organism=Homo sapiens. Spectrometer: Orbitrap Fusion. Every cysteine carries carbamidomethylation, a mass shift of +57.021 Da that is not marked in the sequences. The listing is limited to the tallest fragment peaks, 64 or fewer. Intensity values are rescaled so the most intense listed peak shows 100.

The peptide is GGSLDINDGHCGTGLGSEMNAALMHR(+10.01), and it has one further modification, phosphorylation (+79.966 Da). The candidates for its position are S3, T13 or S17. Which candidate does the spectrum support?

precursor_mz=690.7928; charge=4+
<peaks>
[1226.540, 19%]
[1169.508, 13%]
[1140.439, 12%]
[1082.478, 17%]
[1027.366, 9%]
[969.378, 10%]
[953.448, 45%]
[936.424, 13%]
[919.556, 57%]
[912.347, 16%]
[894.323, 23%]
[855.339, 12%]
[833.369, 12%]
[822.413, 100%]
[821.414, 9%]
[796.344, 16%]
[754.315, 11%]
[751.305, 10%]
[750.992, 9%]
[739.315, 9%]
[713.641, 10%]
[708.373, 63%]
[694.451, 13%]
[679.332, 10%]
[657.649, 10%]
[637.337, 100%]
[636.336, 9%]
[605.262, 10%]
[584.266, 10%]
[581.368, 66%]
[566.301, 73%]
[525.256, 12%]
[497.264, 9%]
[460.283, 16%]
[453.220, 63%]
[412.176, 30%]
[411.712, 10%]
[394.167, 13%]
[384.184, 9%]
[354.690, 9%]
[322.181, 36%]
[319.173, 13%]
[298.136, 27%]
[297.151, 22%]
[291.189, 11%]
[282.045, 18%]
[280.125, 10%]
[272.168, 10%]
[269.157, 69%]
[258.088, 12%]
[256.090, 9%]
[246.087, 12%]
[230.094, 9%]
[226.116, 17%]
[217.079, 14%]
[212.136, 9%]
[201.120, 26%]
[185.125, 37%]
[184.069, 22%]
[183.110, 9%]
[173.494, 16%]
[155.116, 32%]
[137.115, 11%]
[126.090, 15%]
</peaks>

Site assignment: S3 (GGS(+79.97)LDINDGHCGTGLGSEMNAALMHR(+10.01)). When tested against b3 at 282.045 and y21 3+ at 750.992, the placement at S3 holds and the placement at T13 does not. On the basis of b3 at 282.045, y10 at 1169.508 and y11 at 1226.540, the site that fits is S3, not S17.

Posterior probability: 0.98
Matched peaks: 822.413: y7, 637.337: y5, 566.301: y4, 453.220: y3, 708.373: y6, 953.448: y8, 185.125: y1, 322.181: y2, 412.176: b5-H3PO4, 184.069: b3-H3PO4, 297.151: b4-H3PO4, 1226.540: y11, 282.045: b3, 1082.478: y9, 217.079: internal SE, 1169.508: y10, 319.173: y5 2+, 936.424: y8-NH3, 855.339: b18-H3PO4 2+, 525.256: b6-H3PO4, 246.087: internal MN, 754.315: b8-H3PO4, 411.712: y7 2+, 605.262: y11-NH3 2+, 354.690: y6 2+, 750.992: y21 3+